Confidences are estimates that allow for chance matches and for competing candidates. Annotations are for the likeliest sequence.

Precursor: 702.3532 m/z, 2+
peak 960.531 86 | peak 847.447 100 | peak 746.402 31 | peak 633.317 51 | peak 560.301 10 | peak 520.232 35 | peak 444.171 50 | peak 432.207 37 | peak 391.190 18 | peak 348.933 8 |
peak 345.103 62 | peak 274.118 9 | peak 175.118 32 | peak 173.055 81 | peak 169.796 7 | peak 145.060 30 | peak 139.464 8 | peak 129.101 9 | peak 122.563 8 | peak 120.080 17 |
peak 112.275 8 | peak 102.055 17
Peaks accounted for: y1 175.118, y3 391.190, y4 520.232, y5 633.317, y6 746.402, y7 847.447, y8 960.531, b1 173.055, b3 345.103, b4 444.171, a1 145.060, Imm-E 102.055
Possible sequences:
  [+43.0058]-EGDVLTLLESER, probability 90%
Elemental formula: C58H98N16O24
Calculated mass: 1402.6940 Da
Mass error: -1.5 ppm
Backbone bonds with an ion: 9 of 11
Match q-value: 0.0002
Protein match: Small ribosomal subunit protein eS28 (RPS28, P62857)
Residues: 52-63
Precursor neutral mass: 1402.692 Da
Residues whose order the peaks leave open: G2-D3, S10-E11

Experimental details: organism=Homo sapiens. The sample was digested using trypsin. The spectra were recorded on Q Exactive. Where isotope peaks gave a fragment's charge, it was converted to its singly charged m/z.